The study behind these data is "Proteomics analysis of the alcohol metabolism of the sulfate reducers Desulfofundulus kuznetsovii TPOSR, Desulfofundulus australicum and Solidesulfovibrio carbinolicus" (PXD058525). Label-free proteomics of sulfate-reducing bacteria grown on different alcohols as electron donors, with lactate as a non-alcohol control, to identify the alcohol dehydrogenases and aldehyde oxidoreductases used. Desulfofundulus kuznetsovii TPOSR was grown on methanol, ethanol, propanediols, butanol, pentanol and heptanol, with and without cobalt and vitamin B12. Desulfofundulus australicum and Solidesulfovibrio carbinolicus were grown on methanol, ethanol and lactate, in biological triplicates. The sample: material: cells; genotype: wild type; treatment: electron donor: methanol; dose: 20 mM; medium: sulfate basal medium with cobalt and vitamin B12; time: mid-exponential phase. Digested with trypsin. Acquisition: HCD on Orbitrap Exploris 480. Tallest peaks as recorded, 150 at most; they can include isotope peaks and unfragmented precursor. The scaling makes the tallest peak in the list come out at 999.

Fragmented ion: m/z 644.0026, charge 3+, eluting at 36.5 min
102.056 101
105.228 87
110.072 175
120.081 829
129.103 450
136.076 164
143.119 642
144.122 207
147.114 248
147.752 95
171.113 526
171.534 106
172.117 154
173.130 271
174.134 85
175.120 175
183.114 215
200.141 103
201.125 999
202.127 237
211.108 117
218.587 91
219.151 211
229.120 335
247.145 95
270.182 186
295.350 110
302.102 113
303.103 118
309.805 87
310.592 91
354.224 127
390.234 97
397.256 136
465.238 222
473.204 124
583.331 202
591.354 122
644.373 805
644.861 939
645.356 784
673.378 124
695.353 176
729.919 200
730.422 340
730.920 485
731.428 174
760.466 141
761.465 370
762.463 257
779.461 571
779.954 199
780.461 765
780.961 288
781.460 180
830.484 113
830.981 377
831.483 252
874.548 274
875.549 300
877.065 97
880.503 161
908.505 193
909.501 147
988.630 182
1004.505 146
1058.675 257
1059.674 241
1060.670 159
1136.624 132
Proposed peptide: EVFVTAM(+15.99)DIEPVWHLK (0.90)
PTMs: oxidation on M7; Chemical formula: C90H136N20O25S; Precursor error: +7.9 ppm; Explained intensity: 27%; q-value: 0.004; Protein match: Ribonucleoside-diphosphate reductase (C3Y92_19175, A0A4P6HQG1); Location: 860-875; Observed mass: 1928.986 Da; Residues whose order the peaks leave open: E1-V2, F3-M7, D8-I9, P11-V12, H14-L15
Ion assignments:
102.056	a1
110.072	imm(H)
120.081	imm(F)
129.103	y1-H2O
147.114	y1
201.125	a2
202.127	a2 iso1
211.108	b2-H2O
229.120	b2
390.234	y6(2+)
397.256	y3
583.331	y4
779.461	y6
908.505	y7
909.501	y7 iso1
1136.624	y9